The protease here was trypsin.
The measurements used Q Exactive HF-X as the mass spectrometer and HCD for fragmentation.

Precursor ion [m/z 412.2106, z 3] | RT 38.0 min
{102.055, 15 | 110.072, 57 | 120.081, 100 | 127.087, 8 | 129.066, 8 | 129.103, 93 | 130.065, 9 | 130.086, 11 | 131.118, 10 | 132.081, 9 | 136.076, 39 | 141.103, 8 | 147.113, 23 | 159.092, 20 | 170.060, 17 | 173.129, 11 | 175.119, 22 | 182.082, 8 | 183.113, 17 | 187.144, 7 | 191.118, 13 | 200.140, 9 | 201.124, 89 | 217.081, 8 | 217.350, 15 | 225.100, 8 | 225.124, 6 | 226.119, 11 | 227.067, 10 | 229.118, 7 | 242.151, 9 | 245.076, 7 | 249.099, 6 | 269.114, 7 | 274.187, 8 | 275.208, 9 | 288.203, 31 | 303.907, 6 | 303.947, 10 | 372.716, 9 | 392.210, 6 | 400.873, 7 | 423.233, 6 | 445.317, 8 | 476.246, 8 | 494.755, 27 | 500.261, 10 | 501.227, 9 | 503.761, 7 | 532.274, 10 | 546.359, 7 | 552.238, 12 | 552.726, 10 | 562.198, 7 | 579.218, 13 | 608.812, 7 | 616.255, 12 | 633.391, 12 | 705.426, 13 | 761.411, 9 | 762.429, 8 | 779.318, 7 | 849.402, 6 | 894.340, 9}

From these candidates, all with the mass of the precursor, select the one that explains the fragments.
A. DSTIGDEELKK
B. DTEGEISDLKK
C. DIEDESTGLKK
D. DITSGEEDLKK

The answer is C. The counts of b and y ions that match are 3 for A, 3 for B, 8 for C and 5 for D.

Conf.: confident
Assignments: {"102.06": "imm. E", "129.10": "y1-H2O", "130.09": "y1-NH3", "147.11": "y1", "201.12": "a2", "229.12": "b2", "275.21": "y2", "372.72": "y7-H2O++", "445.32": "y4", "494.76": "y9-H2O++", "503.76": "y9++", "546.36": "y5", "633.39": "y6", "762.43": "y7"}